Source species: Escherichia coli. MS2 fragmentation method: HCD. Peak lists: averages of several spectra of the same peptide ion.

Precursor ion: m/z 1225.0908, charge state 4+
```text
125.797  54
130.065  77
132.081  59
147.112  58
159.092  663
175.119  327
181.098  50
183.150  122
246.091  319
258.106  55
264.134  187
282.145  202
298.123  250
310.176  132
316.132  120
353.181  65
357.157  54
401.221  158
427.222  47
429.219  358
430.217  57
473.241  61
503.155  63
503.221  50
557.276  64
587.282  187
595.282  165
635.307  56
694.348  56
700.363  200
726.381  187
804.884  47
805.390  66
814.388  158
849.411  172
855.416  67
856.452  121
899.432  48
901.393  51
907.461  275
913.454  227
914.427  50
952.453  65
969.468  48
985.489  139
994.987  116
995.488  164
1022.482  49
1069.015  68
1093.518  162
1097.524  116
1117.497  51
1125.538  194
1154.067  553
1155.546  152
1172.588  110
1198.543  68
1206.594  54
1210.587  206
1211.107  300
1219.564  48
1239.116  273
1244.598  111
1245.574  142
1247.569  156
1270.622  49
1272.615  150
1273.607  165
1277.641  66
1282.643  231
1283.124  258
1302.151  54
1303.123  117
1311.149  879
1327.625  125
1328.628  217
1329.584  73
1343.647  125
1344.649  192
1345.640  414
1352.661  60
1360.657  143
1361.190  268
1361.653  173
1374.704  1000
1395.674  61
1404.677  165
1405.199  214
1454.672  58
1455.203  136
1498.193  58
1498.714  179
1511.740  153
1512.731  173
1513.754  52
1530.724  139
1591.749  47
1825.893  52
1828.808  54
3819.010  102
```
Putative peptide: MSPLPTVENQFTPTTAWSTSVGSGIGN[+0.9840]FYSNLHPALADNVVYAADR (highly likely, 85%); or MSPLPTVENQFTPTTAWSTSVGSGIGNFYSN[+0.9840]LHPALADNVVYAADR (less likely, 10%)
Same sequence; the site is what is uncertain.
Theoretical neutral mass: 4896.3341 Da; Intensity explained: 52%; Cleavages seen: 28 of 45; Organism: Escherichia coli
What each peak is (top candidate): immonium W (159.09), y1 (175.12), y3²⁺ (181.10), internal-AAD (258.11), b3-H2O (298.12), b3 (316.13), a4 (401.22), internal-PTVE (427.22), b4 (429.22), b4 M+1 (430.22), y9-NH3²⁺ (503.22), internal-PTTAW (557.28), y5 (595.28), y6 (694.35), b7 (726.38), b8 (855.42), y8 (907.46), y17²⁺ (913.45), b9-NH3 (952.45), b9 (969.47), y18²⁺ (994.99), y18²⁺ M+1 (995.49), y9 (1022.48), y10 (1093.52), b10 (1097.52), y11 (1206.59), y22²⁺ (1211.11), b11 (1244.60), y12 (1277.64), y24²⁺ (1283.12), y25-NH3²⁺ (1303.12), b12-H2O (1327.63), b12-NH3 (1328.63), b12 (1345.64), y26-NH3²⁺ (1352.66), y26²⁺ (1361.19), y13 (1374.70), y27-H2O²⁺ (1395.67), y27²⁺ (1404.68), y27²⁺ M+1 (1405.20), y28²⁺ (1455.20), y29²⁺ (1498.71), y14 (1511.74), y14 M+1 (1512.73), y14 M+2 (1513.75), y30²⁺ (1591.75), y17 (1825.89)